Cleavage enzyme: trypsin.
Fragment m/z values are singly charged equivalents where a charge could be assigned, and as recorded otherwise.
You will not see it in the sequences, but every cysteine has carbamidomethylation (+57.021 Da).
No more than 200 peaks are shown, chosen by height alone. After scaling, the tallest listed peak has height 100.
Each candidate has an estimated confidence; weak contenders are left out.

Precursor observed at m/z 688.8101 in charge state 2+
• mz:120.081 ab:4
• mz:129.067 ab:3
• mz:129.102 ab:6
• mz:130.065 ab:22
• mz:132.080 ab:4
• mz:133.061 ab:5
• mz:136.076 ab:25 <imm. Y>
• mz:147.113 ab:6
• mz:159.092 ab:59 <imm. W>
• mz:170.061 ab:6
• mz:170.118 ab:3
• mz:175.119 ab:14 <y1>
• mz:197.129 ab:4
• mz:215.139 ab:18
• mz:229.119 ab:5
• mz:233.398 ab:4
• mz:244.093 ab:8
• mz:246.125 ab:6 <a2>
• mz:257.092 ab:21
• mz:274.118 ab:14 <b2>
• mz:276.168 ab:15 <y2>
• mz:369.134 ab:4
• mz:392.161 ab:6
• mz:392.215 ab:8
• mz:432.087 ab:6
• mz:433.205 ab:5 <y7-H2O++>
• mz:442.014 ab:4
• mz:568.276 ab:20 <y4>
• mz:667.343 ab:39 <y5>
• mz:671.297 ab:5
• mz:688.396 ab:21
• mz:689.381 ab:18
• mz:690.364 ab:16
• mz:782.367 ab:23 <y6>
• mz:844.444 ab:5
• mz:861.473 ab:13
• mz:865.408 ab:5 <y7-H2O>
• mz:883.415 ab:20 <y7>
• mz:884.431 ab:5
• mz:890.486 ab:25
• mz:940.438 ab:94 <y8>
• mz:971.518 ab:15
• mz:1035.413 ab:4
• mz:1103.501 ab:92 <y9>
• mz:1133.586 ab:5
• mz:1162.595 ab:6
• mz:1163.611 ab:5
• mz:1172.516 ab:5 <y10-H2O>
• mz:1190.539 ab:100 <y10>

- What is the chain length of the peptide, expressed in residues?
  Residues: 11.

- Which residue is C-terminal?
  Arginine (R)

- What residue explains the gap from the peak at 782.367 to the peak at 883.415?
  Delta = 101.048; match: threonine (T) (residue mass 101.048).

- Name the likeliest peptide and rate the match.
  WSYGTDVYETR
ID confidence: high

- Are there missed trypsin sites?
  None were missed.

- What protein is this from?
  E3 ubiquitin-protein ligase (LOC118262701, A0A9R0DUG3, Spodoptera frugiperda), residues 96 to 106 (shared; other genes: 1).